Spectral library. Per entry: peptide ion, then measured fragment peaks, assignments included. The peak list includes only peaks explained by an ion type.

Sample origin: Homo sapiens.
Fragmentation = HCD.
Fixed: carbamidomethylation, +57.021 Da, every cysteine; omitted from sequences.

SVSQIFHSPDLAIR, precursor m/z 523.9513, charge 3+
'110.072': 199 [imm H]
'120.081': 122 [imm F]
'159.113': 999 [a2]
'175.119': 71 [y1]
'187.108': 207 [b2]
'216.098': 279 [int(SQ)]
'225.099': 36 [int(HS)]
'257.140': 18 [int(FH-CO)]
'285.135': 66 [int(FH)]
'294.181': 19 [y5 2+]
'329.182': 97 [int(SQI)]
'342.706': 20 [y6 2+]
'359.240': 25 [y3]
'372.167': 21 [int(FHS)]
'398.220': 19 [int(IFH)]
'445.746': 54 [y8-H2O 2+]
'454.751': 105 [y8 2+]
'472.325': 105 [y4]
'476.251': 20 [int(SQIF)]
'485.248': 15 [int(IFHS)]
'519.280': 45 [y9-H2O 2+]
'528.286': 52 [y9 2+]
'575.821': 25 [y10-H2O 2+]
'584.828': 63 [y10 2+]
'587.352': 24 [y5]
'639.854': 22 [y11-H2O 2+]
'640.345': 51 [y11-NH3 2+]
'648.857': 16 [y11 2+]
'683.371': 66 [y12-H2O 2+]
'684.406': 186 [y6]
'692.373': 319 [y12 2+]
'753.421': 14 [y7-H2O]
'771.437': 253 [y7]
'890.485': 14 [y8-H2O]
'908.496': 176 [y8]
'1055.565': 117 [y9]
'1168.648': 35 [y10]
Match confidence: very strong, 99%